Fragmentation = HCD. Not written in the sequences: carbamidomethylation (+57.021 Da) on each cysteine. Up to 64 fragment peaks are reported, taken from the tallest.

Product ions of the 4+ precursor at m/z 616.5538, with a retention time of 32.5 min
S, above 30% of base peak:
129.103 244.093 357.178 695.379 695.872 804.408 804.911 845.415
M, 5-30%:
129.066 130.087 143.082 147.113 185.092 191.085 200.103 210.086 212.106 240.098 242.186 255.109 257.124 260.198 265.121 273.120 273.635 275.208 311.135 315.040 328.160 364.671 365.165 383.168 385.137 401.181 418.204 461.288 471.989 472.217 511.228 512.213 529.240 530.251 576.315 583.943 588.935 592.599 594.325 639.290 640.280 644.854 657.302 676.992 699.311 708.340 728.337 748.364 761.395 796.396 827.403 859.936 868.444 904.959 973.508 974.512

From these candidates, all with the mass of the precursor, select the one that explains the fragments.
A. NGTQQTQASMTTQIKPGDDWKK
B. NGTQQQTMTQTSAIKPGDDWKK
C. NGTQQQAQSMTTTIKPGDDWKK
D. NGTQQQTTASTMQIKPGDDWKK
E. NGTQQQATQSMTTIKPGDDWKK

It is C, NGTQQQAQSMTTTIKPGDDWKK.

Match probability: 0.99
Explained peaks: 129.103 y1-H2O+; 130.087 y1-NH3+; 147.113 y1+; 200.103 int(QA); 242.186 int(IK); 255.109 b3-H2O+; 257.124 int(QQ); 273.120 b3+; 275.208 y2+; 328.160 int(QQA); 383.168 b4-H2O+; 385.137 int(PGDD); 401.181 b4+; 461.288 y3+; 511.228 b5-H2O+; 512.213 b5-NH3+; 529.240 b5+; 576.315 y4+; 594.325 y10++; 639.290 b6-H2O+; 640.280 b6-NH3+; 644.854 y11++; 657.302 b6+; 695.379 y12++; 699.311 int(PGDDWK); 728.337 b7+; 748.364 y6+; 804.408 y14++; 804.911 y14++ 13C; 827.403 y7-H2O+; 845.415 y7+; 859.936 y15-NH3++; 868.444 y15++; 973.508 y8+